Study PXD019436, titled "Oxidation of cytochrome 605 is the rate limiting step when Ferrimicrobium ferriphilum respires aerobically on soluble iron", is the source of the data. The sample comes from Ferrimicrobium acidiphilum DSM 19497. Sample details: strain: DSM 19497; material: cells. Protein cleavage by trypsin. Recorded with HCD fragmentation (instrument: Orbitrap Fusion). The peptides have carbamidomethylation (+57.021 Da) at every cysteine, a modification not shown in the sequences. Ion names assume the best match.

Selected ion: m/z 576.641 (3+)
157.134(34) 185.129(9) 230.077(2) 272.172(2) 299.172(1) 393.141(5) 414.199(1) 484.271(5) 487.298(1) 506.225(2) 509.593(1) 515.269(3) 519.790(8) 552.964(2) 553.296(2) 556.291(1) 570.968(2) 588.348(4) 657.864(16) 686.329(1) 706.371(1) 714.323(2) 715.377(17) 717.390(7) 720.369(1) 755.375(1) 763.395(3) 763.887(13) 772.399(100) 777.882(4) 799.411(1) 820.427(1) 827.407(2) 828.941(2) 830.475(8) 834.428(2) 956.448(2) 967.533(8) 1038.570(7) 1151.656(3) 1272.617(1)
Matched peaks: y2 (272.172) | y4 (487.298) | y5 (588.348) | y6 (717.390) | y7 (830.475) | y8 (967.533) | y8²⁺ (484.271) | y9 (1038.570) | y9²⁺ (519.790) | y10 (1151.656) | y11²⁺ (657.864) | y12²⁺ (715.377) | y13²⁺ (772.399) | y13³⁺ (515.269) | y14²⁺ (828.941) | y14³⁺ (552.964) | b2 (185.129) | b3 (299.172) | b4 (414.199) | y12-H2O²⁺ (706.371) | y13-H2O²⁺ (763.395) | y13-NH3²⁺ (763.887) | y14-NH3²⁺ (820.427) | b13-NH3²⁺ (720.369) | a2 (157.134) | prec-NH3³⁺ (570.968) | int. ND (230.077) | int. NDY (393.141) | int. INDY (506.225) | y14³⁺+i (553.296)
Assignment: AINDYLAHLETSKPR (confidence 99%)
Modified residues: none; Calculated monoisotopic mass: 1726.9002 Da; Bond coverage: 12 of 14; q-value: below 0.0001; Source protein: Uncharacterized protein (FEAC_09580, A0A0D8FVX7); Protein positions: 16-30